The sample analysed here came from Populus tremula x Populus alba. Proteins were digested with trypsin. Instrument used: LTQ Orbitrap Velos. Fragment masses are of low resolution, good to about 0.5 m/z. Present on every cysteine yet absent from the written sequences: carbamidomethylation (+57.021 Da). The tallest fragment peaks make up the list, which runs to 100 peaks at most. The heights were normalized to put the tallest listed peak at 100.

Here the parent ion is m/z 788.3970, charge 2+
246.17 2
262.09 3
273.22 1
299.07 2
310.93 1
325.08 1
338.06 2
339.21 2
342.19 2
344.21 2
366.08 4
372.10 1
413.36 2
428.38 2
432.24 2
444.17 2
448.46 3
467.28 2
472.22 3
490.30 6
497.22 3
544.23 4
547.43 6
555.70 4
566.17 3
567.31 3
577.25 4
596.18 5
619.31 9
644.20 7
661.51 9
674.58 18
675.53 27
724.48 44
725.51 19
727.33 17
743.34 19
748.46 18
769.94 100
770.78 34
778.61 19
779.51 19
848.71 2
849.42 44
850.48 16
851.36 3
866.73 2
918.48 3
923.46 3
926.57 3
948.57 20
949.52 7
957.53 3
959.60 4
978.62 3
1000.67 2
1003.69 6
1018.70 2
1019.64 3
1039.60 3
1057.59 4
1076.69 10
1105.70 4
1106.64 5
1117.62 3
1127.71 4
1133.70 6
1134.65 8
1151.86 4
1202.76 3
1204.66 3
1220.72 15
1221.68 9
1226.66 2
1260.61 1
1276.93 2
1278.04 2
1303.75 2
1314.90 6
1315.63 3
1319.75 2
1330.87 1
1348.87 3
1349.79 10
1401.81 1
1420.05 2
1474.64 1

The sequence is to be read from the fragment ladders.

The precursor appears at m/z 788.3970 with charge 2+; its neutral mass is 1574.779 Da.

y ladder as read from the C-terminus, with water plus a proton (19.018) as the base:
y2 262.09: +243.07 = a gap consistent with D + K/Q, or E + N, or G + W, or R + S
y4 490.30: +228.21 = a gap consistent with D + L/I, or E + V, or M + P, or N + N
y5 619.31: +129.01 = E
y6 748.46: +129.15 = E
y7 849.42: +100.96 = T
y8 948.57: +99.15 = V
y9 1076.69: +128.12 = K/Q
y10 1133.70: +57.01 = G
y11 1220.72: +87.02 = S
y12 1349.79: +129.07 = E
Going from the last y ion to the whole peptide (MH+): 226.00 = a gap consistent with E + P, or L/I + L/I

b series, N-terminal end first, starting from the mass of a proton (1.007):
b ion 727.33: +726.32 = an unread stretch
b ion 957.53: +230.20 = a gap consistent with D + D, or E + T, or M + V
b ion 1314.90: +357.37 = an unread stretch
b ion 1401.81: +86.91 = S
Whole peptide (MH+, less water) minus the last b ion: 155.97 = R

Reading, N- to C-terminus: [226.00]ESG(K/Q)VTEE[228.21]SR (unresolved stretches are given as masses).

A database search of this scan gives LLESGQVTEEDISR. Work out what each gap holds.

226.00: LL, 226.168 by calculation
228.21: DI, 228.111 by calculation
The whole peptide comes to 1574.779 Da, against 1574.779 measured.

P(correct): 99%
Labelled peaks:
y2+	262.09
y4+	490.30
y5+	619.31
y6+	748.46
y7+	849.42
y8+	948.57
y9+	1076.69
y10+	1133.70
y11+	1220.72
y12+	1349.79
y12++	675.53
b7+	727.33
b9+	957.53
b12+	1314.90
b13+	1401.81
y11-H2O+	1202.76
y7+ 13C	850.48
y8+ 13C	949.52
y11+ 13C	1221.68